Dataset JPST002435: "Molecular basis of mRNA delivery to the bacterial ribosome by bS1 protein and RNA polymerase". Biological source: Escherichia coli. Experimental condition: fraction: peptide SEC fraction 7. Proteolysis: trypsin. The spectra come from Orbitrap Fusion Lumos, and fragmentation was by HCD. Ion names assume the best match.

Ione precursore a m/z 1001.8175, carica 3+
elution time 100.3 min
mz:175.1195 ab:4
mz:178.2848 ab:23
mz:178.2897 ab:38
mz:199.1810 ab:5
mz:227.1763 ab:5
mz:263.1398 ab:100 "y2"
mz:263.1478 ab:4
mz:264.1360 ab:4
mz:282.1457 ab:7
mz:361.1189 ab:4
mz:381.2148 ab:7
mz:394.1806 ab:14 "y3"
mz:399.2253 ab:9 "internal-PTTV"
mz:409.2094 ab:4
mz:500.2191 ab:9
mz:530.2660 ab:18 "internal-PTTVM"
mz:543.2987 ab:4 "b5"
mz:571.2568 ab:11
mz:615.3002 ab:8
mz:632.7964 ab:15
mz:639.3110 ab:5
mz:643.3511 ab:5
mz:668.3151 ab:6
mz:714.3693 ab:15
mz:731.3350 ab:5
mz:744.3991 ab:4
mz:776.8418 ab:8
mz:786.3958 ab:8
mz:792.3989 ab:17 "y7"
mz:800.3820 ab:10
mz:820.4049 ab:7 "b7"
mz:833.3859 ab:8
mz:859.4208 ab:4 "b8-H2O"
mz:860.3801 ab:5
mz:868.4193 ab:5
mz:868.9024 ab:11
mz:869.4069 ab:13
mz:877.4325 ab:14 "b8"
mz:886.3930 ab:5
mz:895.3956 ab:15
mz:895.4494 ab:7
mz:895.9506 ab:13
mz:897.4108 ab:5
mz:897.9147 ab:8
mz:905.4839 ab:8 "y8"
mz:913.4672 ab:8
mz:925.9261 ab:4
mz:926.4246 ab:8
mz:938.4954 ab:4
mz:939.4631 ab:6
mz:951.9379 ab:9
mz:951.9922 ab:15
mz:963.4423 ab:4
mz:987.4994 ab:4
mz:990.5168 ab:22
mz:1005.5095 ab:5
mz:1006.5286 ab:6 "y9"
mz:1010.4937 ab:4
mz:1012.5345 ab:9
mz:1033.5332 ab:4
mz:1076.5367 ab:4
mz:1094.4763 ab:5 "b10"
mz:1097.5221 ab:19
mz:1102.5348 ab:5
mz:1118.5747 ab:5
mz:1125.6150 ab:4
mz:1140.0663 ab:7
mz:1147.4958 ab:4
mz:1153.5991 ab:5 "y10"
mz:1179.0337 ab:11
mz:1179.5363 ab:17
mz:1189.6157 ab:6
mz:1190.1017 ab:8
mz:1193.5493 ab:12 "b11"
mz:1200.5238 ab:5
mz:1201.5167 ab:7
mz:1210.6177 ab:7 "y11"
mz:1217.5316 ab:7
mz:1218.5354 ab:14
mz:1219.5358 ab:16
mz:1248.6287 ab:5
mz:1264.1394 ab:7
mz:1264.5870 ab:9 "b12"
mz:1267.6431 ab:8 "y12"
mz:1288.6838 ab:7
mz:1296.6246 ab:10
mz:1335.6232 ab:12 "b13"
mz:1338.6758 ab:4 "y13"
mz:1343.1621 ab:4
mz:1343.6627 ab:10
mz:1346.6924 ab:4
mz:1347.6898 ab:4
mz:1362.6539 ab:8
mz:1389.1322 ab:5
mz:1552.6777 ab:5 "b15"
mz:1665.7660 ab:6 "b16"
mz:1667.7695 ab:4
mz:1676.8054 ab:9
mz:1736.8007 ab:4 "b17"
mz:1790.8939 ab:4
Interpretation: VLAQMNYGGC(+57.02)VAAC(+57.02)GLAGGFTLPTTVMPF
Match confidence: 99%
Close rivals: none found
Modified residues: carbamidomethylation on C10 and carbamidomethylation on C14 | Theoretical neutral mass: 3002.4163 Da | Precursor error: +4.8 ppm | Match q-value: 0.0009 | Source protein: Probable acrylyl-CoA reductase AcuI (acuI, P26646) | Position in protein: 227-255 | Organism: Escherichia coli | Measured neutral mass: 3002.431 Da | Termini: one end was not made by the enzyme | Stretches of unproven order: V1-M5, N6-Y7, G9-C10, C14-G15, P23-V26, P28-F29